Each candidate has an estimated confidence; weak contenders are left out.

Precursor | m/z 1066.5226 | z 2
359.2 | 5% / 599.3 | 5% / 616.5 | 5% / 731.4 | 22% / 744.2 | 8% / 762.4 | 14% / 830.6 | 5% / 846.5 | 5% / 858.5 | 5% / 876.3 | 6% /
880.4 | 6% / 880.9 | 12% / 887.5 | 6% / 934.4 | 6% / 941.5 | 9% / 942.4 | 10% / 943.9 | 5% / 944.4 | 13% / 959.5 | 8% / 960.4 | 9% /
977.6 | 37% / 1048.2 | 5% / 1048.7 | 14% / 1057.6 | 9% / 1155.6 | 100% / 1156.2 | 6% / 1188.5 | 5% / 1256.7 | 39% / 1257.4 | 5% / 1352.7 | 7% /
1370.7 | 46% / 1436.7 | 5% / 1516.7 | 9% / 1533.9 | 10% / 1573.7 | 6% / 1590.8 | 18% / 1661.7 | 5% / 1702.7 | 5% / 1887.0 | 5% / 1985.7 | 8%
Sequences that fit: {"LLDEAGYNTPNNVDDAALVK": "near certain, 99%"}
Modifications: none
Chemical formula: C92H146N24O34
Monoisotopic mass: 2131.0433 Da
Error: -5.9 ppm
Share of listed intensity explained: 77%
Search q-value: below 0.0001
Source protein: NAD(P)-binding domain-containing protein (AB1Y20_008754, A0AB34IUB5)
Protein positions: 164-183
Order taken from the database: L1-E4, P10-N11, D15-A16, V19-K20
Fragment matches: 359.2 is y3, 599.3 is b6, 616.5 is y6, 731.4 is y7, 744.2 is b7-H2O, 762.4 is b7, 830.6 is y8, 858.5 is b8-H2O, 944.4 is y9, 959.5 is b9-H2O, 960.4 is b9-NH3, 977.6 is b9, 1155.6 is y11, 1188.5 is b11, 1256.7 is y12, 1352.7 is y13-H2O, 1370.7 is y13, 1516.7 is b14, 1533.9 is y14, 1573.7 is y15-NH3, 1590.8 is y15, 1661.7 is y16, 1702.7 is b16, 1887.0 is b18

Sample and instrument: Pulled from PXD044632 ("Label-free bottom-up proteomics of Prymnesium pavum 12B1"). The sample is from Prymnesium parvum. Sample details: strain: 12B1; material: lyophilized cell pellet; extract: tryptic peptides (urea/SDS lysate). Digest: trypsin. Measured on Orbitrap Fusion (CID). Fragment m/z values are accurate only to about 0.5.